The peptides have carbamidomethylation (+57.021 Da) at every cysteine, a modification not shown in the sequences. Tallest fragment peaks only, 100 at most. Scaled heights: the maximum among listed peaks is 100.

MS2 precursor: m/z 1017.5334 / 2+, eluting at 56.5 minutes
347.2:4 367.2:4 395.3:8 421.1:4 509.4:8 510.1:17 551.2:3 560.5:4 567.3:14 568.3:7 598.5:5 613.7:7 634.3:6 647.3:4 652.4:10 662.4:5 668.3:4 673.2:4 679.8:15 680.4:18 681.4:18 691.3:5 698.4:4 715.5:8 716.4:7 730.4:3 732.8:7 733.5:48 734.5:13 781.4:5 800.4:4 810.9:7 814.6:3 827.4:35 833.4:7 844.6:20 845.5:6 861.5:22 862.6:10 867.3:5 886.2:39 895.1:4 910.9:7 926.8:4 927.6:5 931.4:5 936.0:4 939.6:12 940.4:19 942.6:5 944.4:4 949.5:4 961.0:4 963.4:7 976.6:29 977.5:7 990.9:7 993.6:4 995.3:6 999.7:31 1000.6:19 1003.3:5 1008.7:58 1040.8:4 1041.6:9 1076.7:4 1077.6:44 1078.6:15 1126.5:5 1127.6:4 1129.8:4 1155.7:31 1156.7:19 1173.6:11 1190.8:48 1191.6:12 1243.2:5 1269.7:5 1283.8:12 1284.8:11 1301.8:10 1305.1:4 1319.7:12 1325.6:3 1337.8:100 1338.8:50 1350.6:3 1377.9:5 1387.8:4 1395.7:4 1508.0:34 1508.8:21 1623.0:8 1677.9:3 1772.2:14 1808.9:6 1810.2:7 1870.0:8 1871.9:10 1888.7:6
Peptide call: QPSVDGIFLTDQPYNLVK
Posterior probability: 99%
Alternative assignments: -
Modified residues: none
Molecular formula: C93H144N22O29
Calculated mass: 2033.0470 Da
Precursor error: +2.6 ppm
Cleavages seen: 9 of 17
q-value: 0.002
Protein's organism: Acanthamoeba castellanii
Neutral mass: 2033.052 Da
Termini: one end was not made by the enzyme
Order taken from the database: Q1-P2, S3-V4, G6-I7, P13-K18
Identified fragments: y6 (733.5); y7 (861.5); y8 (976.6); y9 (1077.6); y10 (1190.8); y11 (1337.8); y13 (1508.0); y14 (1623.0); y16 (1808.9); b11 (1173.6); b12 (1301.8); y6-H2O (715.5); y11-H2O (1319.7); b4-NH3 (395.3); b5-H2O (509.4); b6-NH3 (567.3); b7-NH3 (680.4); b8-NH3 (827.4); b9-H2O (939.6); b10-NH3 (1041.6); b11-H2O (1155.7); b12-H2O (1283.8); b17-H2O (1870.0); b8 or y7-NH3 (844.6); parent-H2O++ (1008.7); b6-NH3 iso1 (568.3); y6 iso1 (734.5); y7 iso1 (862.6); y8 iso1 (977.5); y9 iso1 (1078.6); b11-H2O iso1 (1156.7); y10 iso1 (1191.6); b12-H2O iso1 (1284.8); y11 iso1 (1338.8); y13 iso1 (1508.8)

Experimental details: Taxonomy: Acanthamoeba castellanii. Experimental condition: strain: ATCC 30010; material: extracellular vesicles from culture supernatant; medium: PYG medium (proteose peptone yeast extract glucose); extract: exosome-like vesicle protein, trypsin digest, desalted. Proteins were proteolysed with trypsin. Acquired on LTQ Orbitrap with CID. Fragments were measured at unit resolution, so match them within 0.5 m/z.